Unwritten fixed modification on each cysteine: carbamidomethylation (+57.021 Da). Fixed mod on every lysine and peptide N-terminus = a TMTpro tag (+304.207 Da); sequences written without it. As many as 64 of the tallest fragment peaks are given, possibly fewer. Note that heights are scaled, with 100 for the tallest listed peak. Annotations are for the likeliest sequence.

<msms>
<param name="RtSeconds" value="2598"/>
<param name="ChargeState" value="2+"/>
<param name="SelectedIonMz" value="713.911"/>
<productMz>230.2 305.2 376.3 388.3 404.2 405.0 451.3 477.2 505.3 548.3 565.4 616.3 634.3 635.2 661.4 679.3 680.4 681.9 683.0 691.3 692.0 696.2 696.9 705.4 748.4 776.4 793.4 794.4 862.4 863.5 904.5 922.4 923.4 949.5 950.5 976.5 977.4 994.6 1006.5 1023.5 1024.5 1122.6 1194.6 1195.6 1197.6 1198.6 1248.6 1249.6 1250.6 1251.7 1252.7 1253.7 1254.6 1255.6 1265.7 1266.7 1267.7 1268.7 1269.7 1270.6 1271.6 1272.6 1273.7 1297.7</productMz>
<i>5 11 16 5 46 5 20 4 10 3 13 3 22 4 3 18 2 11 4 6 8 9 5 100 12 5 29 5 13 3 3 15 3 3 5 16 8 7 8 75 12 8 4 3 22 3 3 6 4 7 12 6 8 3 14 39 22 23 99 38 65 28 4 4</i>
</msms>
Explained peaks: a1 376.3 | b1 404.2 | b1 13C 405.0 | y1 451.3 | a2 477.2 | b2 505.3 | y2-NH3 548.3 | y2 565.4 | b3-H2O 616.3 | b3 634.3 | b3 13C 635.2 | y3-H2O 661.4 | y3 679.3 | y3 13C 680.4 | b4 748.4 | y4-NH3 776.4 | y4 793.4 | y4 13C 794.4 | b5 862.4 | b5 13C 863.5 | y5-H2O 904.5 | y5 922.4 | y5 13C 923.4 | b6 976.5 | b6 13C 977.4 | y6-NH3 1006.5 | y6 1023.5 | y6 13C 1024.5
Top hit: VTENNNK
Confidence in the match: secure
Chemical formula: C48[13C]14H105N13[15N]4O20
Intensity explained: 38%
Source protein: F-box only protein 5 (FBXO5, Q9UKT4)
Protein's organism: Homo sapiens
Observed mass: 1425.807 Da

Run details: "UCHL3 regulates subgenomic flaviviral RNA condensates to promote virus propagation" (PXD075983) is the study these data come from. Sample: Homo sapiens. Sample details: strain: HEK293; material: streptavidin pulldown of cell lysate; extract: biotinylated proteins (BASU proximity labelling, streptavidin enrichment); mixed conditions: ZIKV sfRNA-BoxB or control RNA motif, Zika virus or mock infection. For digestion, trypsin was used. Recorded with CID fragmentation (instrument: Q Exactive HF). Fragment masses are of low resolution, good to about 0.5 m/z.